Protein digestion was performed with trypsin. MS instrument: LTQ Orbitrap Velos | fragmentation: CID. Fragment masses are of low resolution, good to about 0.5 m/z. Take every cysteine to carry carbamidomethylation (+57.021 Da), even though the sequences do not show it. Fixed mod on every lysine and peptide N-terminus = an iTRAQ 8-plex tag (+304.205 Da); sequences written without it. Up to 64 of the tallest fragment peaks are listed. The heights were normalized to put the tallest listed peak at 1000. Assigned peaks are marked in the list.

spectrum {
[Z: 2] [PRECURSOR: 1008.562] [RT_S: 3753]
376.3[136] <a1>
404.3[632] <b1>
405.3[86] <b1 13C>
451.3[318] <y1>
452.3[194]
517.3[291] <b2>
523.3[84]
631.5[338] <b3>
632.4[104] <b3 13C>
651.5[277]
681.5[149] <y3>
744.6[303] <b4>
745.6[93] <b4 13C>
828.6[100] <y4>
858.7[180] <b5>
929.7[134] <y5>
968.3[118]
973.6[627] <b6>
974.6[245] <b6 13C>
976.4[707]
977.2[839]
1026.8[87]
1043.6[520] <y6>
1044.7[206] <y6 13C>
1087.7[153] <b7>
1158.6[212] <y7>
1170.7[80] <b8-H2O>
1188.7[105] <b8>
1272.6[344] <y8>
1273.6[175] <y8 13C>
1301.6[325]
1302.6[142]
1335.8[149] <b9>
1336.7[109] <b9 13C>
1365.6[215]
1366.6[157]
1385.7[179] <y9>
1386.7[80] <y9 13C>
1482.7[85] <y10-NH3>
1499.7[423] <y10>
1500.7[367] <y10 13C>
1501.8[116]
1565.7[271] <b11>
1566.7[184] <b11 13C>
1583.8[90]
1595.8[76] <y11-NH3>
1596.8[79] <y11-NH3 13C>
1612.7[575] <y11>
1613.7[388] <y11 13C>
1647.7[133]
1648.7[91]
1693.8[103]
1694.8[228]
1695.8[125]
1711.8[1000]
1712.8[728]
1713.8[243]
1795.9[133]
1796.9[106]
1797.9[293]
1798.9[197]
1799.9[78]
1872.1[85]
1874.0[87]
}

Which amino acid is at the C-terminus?
Lysine (K).

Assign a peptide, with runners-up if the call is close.
VINLNDNTFTEK (almost certain)